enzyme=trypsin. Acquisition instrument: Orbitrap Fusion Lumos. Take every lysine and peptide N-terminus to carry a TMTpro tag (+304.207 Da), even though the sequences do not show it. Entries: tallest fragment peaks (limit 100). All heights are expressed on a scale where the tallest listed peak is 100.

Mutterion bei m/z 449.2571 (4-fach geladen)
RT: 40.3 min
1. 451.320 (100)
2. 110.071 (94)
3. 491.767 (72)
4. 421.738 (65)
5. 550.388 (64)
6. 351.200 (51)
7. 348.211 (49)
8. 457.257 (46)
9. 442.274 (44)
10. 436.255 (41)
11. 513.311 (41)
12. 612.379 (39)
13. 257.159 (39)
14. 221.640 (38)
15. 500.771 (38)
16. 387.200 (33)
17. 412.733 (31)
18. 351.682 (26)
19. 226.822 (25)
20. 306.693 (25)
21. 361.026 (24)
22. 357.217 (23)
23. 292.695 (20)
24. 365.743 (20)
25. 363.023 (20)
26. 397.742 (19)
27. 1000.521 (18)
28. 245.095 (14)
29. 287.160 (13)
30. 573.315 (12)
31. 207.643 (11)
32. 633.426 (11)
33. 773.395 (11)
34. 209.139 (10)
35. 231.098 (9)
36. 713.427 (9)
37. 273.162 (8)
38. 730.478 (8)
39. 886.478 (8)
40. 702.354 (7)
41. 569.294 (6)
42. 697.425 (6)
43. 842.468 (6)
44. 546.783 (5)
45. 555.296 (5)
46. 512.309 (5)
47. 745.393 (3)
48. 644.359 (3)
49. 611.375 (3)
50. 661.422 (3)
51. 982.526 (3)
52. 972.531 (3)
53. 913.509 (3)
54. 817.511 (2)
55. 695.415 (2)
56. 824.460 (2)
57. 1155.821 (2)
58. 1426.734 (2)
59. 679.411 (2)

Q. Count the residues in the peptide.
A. The peptide is 11 residues long.

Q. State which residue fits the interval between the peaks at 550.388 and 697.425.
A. Spacing 147.037 -> methionine (M) with oxidation, residue mass 147.035.

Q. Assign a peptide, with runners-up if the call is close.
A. HAVTEASPM(+15.99)VK (very strong, 99%)

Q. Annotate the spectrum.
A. 110.071: H immonium, 221.640: b1(2+), 231.098: int. TE, 245.095: int. PM(+15.99), 257.159: b2(2+), 306.693: b3(2+), 348.211: b4-H2O(2+), 357.217: b4(2+), 365.743: y4-CH4SO(2+), 397.742: y4(2+), 412.733: b5-H2O(2+), 421.738: b5(2+), 442.274: b1, 451.320: y1, 457.257: b6(2+), 491.767: b7-H2O(2+), 500.771: b7(2+), 513.311: b2, 550.388: y2, 612.379: b3, 633.426: y3-CH4SO, 679.411: y3-H2O, 695.415: b4-H2O, 697.425: y3, 713.427: b4, 730.478: y4-CH4SO, 817.511: y5-CH4SO, 824.460: b5-H2O, 842.468: b5, 913.509: b6, 982.526: b7-H2O

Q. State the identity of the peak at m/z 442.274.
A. The signal at m/z 442.274 corresponds to b1, namely the first residue (H), charge 1+.